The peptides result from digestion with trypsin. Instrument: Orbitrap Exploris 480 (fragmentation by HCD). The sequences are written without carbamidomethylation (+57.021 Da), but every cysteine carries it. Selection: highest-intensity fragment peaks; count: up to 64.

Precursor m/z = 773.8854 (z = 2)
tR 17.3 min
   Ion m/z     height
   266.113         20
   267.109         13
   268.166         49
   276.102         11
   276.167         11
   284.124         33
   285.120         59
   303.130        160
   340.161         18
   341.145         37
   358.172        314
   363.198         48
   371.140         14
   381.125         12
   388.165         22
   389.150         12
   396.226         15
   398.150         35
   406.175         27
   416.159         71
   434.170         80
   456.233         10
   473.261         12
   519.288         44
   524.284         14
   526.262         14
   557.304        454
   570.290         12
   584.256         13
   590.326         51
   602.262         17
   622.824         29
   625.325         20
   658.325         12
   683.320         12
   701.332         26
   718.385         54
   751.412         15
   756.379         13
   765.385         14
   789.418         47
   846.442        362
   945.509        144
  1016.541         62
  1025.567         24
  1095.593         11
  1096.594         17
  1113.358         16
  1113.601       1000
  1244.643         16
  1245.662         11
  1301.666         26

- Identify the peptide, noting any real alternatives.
  SSAGMPAVGAQAGVSTR (prob. 0.99)

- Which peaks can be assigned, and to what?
  * 276.167 = y2
* 363.198 = y3
* 519.288 = y5
* 590.326 = y6
* 718.385 = y7
* 789.418 = y8
* 846.442 = y9
* 945.509 = y10
* 473.261 = y10(2+)
* 1016.541 = y11
* 1113.601 = y12
* 557.304 = y12(2+)
* 1244.643 = y13
* 622.824 = y13(2+)
* 1301.666 = y14
* 303.130 = b4
* 434.170 = b5
* 602.262 = b7
* 701.332 = b8
* 1095.593 = y12-18
* 285.120 = b4-18
* 416.159 = b5-18
* 584.256 = b7-18
* 683.320 = b8-18
* 406.175 = a5
* 268.166 = int PAV
* 396.226 = int PAVGA
* 524.284 = int PAVGAQ